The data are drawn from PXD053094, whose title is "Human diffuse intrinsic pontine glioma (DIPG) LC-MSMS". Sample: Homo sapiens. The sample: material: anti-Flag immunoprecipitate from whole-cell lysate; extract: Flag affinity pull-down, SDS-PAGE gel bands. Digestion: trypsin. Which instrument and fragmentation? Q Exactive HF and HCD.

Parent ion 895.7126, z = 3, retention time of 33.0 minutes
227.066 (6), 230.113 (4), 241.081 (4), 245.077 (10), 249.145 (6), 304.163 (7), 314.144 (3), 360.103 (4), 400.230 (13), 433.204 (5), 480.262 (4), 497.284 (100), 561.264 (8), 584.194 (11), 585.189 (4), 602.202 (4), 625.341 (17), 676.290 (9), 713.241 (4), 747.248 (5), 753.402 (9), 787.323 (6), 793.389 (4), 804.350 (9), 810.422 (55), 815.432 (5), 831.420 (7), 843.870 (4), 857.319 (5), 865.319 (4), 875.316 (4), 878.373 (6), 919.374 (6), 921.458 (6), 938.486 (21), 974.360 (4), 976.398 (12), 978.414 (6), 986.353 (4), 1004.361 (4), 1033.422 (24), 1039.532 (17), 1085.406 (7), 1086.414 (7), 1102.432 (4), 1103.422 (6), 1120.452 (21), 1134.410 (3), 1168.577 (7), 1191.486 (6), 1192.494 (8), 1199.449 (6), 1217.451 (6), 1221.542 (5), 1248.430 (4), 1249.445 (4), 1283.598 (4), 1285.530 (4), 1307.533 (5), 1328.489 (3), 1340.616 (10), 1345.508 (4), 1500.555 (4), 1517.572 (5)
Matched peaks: none
Proposed peptide: no reliable match